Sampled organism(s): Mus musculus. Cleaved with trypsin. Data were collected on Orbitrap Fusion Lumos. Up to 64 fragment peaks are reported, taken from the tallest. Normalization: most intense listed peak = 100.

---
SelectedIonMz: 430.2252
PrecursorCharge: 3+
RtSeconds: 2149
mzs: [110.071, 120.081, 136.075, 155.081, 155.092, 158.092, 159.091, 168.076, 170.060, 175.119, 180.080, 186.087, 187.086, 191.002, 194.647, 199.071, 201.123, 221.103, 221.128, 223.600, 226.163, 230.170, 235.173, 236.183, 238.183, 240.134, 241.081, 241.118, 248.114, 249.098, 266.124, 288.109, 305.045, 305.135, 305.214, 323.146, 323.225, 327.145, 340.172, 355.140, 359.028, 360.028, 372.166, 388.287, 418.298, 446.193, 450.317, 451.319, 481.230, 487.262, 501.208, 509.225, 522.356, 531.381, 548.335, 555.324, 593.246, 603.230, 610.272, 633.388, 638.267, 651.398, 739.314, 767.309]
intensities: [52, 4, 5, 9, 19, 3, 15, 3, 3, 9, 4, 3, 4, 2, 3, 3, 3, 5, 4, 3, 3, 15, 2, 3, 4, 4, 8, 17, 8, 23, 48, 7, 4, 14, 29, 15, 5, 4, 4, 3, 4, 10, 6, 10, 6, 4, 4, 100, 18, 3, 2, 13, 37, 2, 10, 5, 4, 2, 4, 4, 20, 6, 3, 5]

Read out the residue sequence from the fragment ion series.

Precursor m/z = 430.2252, charge = 3+, neutral mass = 1287.654 Da.

Start at 19.018 (water plus a proton) and follow the y series from the C-terminus:
y1 451.319: +432.301 = K(+304.21)
y2 522.356: +71.037 = A
y3 651.398: +129.042 = E
Difference between MH+ and the last y ion: 637.26 = an open gap

Here is the b series, read from the N-terminus and starting from a proton (1.007):
b2 266.124: +265.117 = possibly H + Q
b3 323.146: +57.022 = G
b4 509.225: +186.079 = W
b5 638.267: +129.042 = E
b6 767.309: +129.042 = E
Whole peptide (MH+, less water) minus the last b ion: 503.34 = possibly A + K(+304.21)

So far the sequence reads [265.117 Da]GWEEAK[TMTpro], with masses in place of the unread parts.

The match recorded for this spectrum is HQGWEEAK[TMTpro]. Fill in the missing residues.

265.117 = HQ (calculated 265.117)
The whole peptide comes to 1287.653 Da, against 1287.654 measured.

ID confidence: secure, 99%
Peak assignments: Imm-H 110.071, int(QG-28) 158.092, Imm-W 159.091, int(QG) 186.087, y1(2+) 226.163, b2-18 248.114, b2-17 249.098, b2 266.124, b3-18 305.135, intact tag 305.214, b3 323.146, int(QGW) 372.166, y1 451.319, a4 481.230, int(QGWE) 501.208, b4 509.225, y2 522.356, a5 610.272, y3-18 633.388, b5 638.267, y3 651.398, a6 739.314, b6 767.309